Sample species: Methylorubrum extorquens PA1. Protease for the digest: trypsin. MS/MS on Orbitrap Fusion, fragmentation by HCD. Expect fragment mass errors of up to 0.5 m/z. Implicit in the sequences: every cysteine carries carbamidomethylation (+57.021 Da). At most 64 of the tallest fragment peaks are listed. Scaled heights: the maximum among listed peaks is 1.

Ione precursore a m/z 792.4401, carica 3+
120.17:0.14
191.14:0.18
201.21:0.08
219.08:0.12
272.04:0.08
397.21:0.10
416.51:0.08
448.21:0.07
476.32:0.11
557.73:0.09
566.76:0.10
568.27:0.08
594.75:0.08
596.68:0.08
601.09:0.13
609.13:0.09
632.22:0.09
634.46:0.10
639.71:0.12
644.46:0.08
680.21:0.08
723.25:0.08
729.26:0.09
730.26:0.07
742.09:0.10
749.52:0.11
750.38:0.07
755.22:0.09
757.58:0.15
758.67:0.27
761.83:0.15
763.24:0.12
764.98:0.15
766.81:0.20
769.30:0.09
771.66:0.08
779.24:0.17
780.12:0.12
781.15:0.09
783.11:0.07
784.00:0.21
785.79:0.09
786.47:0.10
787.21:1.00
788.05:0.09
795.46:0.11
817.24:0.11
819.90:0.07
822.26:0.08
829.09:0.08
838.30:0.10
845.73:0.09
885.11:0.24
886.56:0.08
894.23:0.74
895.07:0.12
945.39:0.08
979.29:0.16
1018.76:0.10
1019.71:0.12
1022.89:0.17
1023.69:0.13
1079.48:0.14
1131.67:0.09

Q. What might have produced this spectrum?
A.
  AFISGLPTWGTLIGLTHHGAAVR | 0.99

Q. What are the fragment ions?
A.
416.51  y4
1018.76  y10
845.73  y16²⁺
894.23  y17²⁺
979.29  y19²⁺
1022.89  y20²⁺
1079.48  y21²⁺
219.08  b2
476.32  b5
201.21  b2-H2O
191.14  a2
448.21  a5
566.76  y11²⁺ or b11²⁺
1131.67  y11 or b11
120.17  Imm-F

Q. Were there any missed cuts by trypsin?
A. No missed cleavages.

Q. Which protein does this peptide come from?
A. Histidinol-phosphatase (TK0001_0749, A0A2N9AJ42), residues 95 to 117 (shared; other genes: 2).